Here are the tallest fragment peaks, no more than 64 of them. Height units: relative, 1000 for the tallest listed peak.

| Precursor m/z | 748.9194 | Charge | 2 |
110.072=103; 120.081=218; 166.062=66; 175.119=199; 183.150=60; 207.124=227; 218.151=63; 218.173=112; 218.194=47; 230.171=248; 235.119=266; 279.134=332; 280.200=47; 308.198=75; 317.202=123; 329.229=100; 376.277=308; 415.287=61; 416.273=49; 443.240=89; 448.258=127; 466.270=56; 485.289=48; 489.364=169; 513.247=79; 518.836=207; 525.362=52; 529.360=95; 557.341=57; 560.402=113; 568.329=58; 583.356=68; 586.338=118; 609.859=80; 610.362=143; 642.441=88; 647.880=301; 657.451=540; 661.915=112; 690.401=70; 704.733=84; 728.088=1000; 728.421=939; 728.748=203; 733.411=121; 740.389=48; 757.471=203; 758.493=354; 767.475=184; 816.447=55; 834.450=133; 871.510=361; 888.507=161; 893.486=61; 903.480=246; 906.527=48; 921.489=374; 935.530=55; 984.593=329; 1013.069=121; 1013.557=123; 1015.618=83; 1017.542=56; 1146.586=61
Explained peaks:
279.13 y2 +PY
513.25 y4 +PH
317.20 b1 +(+229.16)-S
416.27 b2 +V
529.36 b3 +I
642.44 b4 +L
757.47 b5 +D
871.51 b6 +N
984.59 b7 +L
609.86 b9^2 +PH
110.07 immonium H
230.17 tag ion
Assignment: (+229.16)-SVILDNLPHPY
Posterior probability: 99%
Also possible: none in contention
Elemental formula: C67[13C]4H110N15[15N]O19; Cleavages seen: 8 of 10; Protein: Sortilin-related receptor (Sorl1, P0DSP1); Residues: 954-964; Cleavage: one end was not made by the enzyme

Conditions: The origin of the sample is Rattus norvegicus. The sample: material: adenohypophysis; multiplexed conditions: negative control and GnRH (gonadorelin) treated. Proteins were cut into peptides with trypsin. Measured on Q Exactive HF (HCD).